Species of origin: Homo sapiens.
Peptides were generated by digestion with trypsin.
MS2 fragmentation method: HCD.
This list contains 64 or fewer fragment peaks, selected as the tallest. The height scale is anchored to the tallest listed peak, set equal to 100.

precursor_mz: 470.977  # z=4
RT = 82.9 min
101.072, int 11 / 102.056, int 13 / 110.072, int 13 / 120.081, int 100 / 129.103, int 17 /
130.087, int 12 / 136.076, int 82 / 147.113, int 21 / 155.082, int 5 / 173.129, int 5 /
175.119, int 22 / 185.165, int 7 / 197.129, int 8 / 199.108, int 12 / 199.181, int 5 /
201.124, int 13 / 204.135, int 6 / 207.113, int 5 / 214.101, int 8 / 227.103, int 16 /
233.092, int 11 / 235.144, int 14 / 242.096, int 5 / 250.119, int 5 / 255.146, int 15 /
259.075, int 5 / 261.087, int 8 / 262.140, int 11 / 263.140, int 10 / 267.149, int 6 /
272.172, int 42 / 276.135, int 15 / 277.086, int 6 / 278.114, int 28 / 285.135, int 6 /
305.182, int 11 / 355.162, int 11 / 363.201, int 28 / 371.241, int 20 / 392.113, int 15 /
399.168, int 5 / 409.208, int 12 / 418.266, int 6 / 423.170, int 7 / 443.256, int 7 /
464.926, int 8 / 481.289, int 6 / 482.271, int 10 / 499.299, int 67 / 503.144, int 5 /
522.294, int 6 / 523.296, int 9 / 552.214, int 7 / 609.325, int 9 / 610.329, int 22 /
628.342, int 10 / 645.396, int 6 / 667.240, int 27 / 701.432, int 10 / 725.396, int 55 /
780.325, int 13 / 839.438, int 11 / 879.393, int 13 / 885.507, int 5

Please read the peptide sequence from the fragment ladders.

The uncharged mass of the precursor at m/z 470.977 (4+) is 1879.879 Da.

y fragments, read from the C-terminus, starting with one water and one proton (19.018):
y1 175.119: +156.101 = R
y2 272.172: +97.053 = P
y3 371.241: +99.069 = V
y4 499.299: +128.058 = Q
y5 628.342: +129.043 = E
y6 725.396: +97.054 = P
y7 839.438: +114.042 = N
Going from the last y ion to the whole peptide (MH+): 1041.45 = a stretch that the mass alone does not identify

b series from the N-terminal end, starting value H+ (1.007):
b2 276.135: +275.128 = possibly F + Q, or K + M(+15.99)
b3 423.170: +147.035 = M(+15.99)
b4 552.214: +129.044 = E
b5 667.240: +115.026 = D
b6 780.325: +113.085 = L/I
b7 879.393: +99.068 = V

Given the precursor mass, the b ion at 879.393 and the y ion at 839.438 break bonds that are 163.06 apart: Y

Sequence with mass gaps: {275.128}M[Oxidation]EDLVYNPEQVPR. Leu and Ile weigh the same, so both are written L.

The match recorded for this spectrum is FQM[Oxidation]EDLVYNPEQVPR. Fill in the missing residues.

FQ weighs 275.127, for the gap of 275.128.
Whole peptide: calculated 1879.877 Da, measured 1879.879.

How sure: 0.99
Assigned peaks: 175.12: y1+ +R, 272.17: y2+ +P, 371.24: y3+ +V, 499.30: y4+ +Q, 628.34: y5+ +E, 725.40: y6+ +P, 363.20: y6++, 839.44: y7+ +N, 276.14: b2+ +FQ, 423.17: b3+ +M[Oxidation], 552.21: b4+ +E, 667.24: b5+ +D, 780.33: b6+ +L, 879.39: b7+ +V, 255.15: y2-NH3+, 481.29: y4-H2O+, 482.27: y4-NH3+, 610.33: y5-H2O+, 197.13: internal VP, 199.11: internal PE-CO, 227.10: internal PE, 235.14: internal VY-CO, 250.12: internal YN-CO, 259.08: internal M[Oxidation]E-H2O, 263.14: internal VY, 277.09: internal M[Oxidation]E, 278.11: internal YN, 355.16: internal PEQ, 392.11: internal M[Oxidation]ED, 101.07: imm(Q), 102.06: imm(E), 120.08: imm(F), 136.08: imm(Y)